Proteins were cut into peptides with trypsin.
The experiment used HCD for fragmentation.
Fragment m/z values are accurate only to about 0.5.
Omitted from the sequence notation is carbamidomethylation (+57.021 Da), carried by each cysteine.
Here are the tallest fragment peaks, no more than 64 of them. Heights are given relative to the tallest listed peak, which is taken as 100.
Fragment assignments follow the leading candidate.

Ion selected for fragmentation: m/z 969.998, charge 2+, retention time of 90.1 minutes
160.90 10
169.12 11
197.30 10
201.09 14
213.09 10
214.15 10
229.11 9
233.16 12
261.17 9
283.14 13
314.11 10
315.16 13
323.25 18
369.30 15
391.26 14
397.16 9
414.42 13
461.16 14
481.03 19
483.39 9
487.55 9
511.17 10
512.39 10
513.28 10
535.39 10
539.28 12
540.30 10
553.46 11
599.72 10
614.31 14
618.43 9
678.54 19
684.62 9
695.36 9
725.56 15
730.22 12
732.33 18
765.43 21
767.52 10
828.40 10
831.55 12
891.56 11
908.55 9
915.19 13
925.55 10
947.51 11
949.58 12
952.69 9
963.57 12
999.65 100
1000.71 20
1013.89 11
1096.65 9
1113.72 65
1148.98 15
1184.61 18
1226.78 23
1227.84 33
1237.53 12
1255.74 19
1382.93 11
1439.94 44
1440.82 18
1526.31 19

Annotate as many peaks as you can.
y5 618.43
y6 +N 732.33
y7 +V 831.55
y9 +PA 999.65
y10 +N 1113.72
y11 +L 1226.78
y13 +GV 1382.93
y14 +G 1439.94
b2 +DI 229.11
b7 614.31
y10-NH3 1096.65
b6-H2O 539.28
b8-H2O 695.36
a2 201.09
y9 M+1 1000.71
y14 M+1 1440.82

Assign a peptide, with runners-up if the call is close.
DIDGVGGVLNPAVNLDQSR
Certainty: high, 99%
Alternative assignments: none found

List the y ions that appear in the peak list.
y5, y6, y7, y9, y10, y11, y13 and y14.

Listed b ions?
b2 and b7.